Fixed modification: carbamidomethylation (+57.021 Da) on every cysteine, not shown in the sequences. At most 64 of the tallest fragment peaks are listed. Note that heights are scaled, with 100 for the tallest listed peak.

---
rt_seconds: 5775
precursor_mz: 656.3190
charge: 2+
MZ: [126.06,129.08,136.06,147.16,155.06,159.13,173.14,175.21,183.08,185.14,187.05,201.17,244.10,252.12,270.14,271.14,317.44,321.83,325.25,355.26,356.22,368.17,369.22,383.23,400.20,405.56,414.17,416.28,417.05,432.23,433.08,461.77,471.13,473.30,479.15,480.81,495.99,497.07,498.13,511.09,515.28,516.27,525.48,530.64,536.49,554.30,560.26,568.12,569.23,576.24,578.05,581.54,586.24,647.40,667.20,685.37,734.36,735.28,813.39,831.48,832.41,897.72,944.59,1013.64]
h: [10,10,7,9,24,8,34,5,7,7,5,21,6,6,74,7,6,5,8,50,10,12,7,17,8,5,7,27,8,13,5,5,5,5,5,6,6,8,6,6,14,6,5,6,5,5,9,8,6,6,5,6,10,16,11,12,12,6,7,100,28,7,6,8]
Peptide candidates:
- SLS[Phospho]LPSSGADAVK - high
- S[Phospho]LSLPSSGADAVK - very low
Localization is not certain.
Calculated monoisotopic mass: 1310.6119 Da; Mass error: +8.8 ppm; Bonds covered: 6 of 12; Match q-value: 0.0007; Protein match: Uncharacterized protein YBR225W (YBR225W, P38321); Location: 531-543; Organism: Saccharomyces cerevisiae; Residues the ladder does not order: S1-L2, S6-A9, D10-V12
Identified fragments under the best match: 831.48 -> y9, 270.14 -> b3-H3PO4, 173.14 -> a2, 832.41 -> y9 iso1, 416.28 -> y9^2, 201.17 -> b2, 383.23 -> b4-H3PO4, 432.23 -> y4, 368.17 -> b3, 734.36 -> y8, 129.08 -> y1-H2O, 560.26 -> b5-H2O or y6, 147.16 -> y1, 1013.64 -> y11-H3PO4, 813.39 -> y9-H2O, 183.08 -> b2-H2O, 735.28 -> y8 iso1, 944.59 -> y10

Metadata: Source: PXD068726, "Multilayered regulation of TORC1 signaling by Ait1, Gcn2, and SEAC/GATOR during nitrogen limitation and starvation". Species sampled: Saccharomyces cerevisiae. For digestion, trypsin was used. Which instrument? Orbitrap Fusion Lumos. Expect fragment mass errors of up to 0.5 m/z.